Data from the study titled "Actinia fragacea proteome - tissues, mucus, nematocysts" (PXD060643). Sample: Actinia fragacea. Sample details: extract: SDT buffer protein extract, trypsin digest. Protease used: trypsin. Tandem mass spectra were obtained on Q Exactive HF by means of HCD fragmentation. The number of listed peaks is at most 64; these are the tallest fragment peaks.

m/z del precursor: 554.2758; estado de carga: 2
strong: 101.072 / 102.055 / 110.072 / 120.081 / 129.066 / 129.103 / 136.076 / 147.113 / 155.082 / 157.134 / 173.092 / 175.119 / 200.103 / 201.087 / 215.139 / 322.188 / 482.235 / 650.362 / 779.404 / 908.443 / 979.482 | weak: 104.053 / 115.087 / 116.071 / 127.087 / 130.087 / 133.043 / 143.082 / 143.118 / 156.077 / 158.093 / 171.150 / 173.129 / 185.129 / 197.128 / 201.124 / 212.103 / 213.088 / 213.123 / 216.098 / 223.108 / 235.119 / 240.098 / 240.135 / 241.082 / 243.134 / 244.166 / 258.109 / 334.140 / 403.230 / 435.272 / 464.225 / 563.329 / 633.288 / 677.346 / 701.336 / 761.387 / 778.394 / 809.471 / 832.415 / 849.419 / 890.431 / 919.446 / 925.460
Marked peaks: y1 +R (175.119), y2 +F (322.188), y3 +L (435.272), y4 +Q (563.329), y5 +S (650.362), y6 +E (779.404), y7 +E (908.443), y8 +A (979.482), b2 +GA (129.066), b3 +A (200.103), y1-NH3 (158.093), y6-H2O (761.387), y7-H2O (890.431), a2 (101.072), immonium E (102.055), immonium F (120.081)
Top hit: GAAEESQLFR, almost certain, 99%
PTMs: none
Molecular formula: C47H74N14O17
Share of listed intensity explained: 41%
Bonds covered: 8 of 9
Observed mass: 1106.537 Da
Stretches of unproven order: G1-A2